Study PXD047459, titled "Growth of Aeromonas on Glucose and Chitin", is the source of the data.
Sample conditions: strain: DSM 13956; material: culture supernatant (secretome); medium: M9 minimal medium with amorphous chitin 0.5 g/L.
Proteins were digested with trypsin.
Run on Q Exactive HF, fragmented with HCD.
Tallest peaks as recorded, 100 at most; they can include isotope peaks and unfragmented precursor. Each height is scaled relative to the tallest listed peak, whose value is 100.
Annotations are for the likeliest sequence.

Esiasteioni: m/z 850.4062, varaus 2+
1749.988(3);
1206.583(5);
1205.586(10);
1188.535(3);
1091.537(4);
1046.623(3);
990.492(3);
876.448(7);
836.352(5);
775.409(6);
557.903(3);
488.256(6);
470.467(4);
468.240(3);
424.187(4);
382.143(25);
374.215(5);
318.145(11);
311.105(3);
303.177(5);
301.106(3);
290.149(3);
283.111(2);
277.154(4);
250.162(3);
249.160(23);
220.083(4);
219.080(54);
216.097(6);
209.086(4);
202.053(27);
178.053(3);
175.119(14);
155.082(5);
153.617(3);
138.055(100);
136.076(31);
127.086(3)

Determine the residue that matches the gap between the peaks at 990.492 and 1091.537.
The peaks are 101.045 apart, matching threonine (T) with residue mass 101.048.

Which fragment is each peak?
219.080 b2, 136.076 Imm-Y, 382.143 b3, 249.160 YI-CO internal, 175.119 y1, 318.145 b3-CH4SO, 1205.586 y11, 876.448 y8, 488.256 y4, 216.097 NT internal, 775.409 y7, 374.215 y3, 1206.583 y11 13C, 155.082 b2-CH4SO, 303.177 y2, 220.083 b2 13C, 1091.537 y10, 277.154 YI internal, 424.187 M[+15.9949]YI internal, 990.492 y9, 311.105 M[+15.9949]Y internal, 250.162 YI-CO internal 13C, 283.111 M[+15.9949]Y-CO internal

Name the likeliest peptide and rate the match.
#1 AM[+15.9949]YINTNTSSLNAQR: 0.99

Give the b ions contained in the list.
b2 and b3.

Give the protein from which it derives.
Flagellin (flaB, Q9R9R8, Aeromonas caviae), residues 2 to 16 (shared; other genes: 5).